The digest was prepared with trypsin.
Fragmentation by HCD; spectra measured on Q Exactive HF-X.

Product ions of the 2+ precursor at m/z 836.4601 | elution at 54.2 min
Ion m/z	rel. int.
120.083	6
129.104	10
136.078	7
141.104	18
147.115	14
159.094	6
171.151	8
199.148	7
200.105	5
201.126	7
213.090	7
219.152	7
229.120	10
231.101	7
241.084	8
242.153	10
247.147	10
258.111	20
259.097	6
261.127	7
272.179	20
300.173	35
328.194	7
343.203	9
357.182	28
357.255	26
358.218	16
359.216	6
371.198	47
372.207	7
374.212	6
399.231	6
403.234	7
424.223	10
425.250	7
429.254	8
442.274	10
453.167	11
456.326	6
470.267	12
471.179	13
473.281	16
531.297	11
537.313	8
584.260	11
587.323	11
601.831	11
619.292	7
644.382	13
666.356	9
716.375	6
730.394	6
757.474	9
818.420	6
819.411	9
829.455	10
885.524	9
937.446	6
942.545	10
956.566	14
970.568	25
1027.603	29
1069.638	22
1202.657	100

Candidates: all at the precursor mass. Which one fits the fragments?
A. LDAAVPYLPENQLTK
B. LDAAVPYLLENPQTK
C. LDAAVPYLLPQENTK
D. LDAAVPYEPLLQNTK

Choice B (LDAAVPYLLENPQTK). Counting the matched b and y ions gives 7 for A, 9 for B, 7 for C and 6 for D.

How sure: confident
Ion assignments:
y1-H2O 129.10
immonium Y 136.08
y1 147.12
a2 201.13
b2 229.12
internal AAV 242.15
internal DAA 258.11
a4 343.20
internal LEN 357.18
b4 371.20
internal PYL 374.21
a5 442.27
b5 470.27
y4 473.28
y5 587.32
y10 2+ 601.83
b7 730.39
y7 829.46
y8 942.55
b9 956.57
y10 1202.66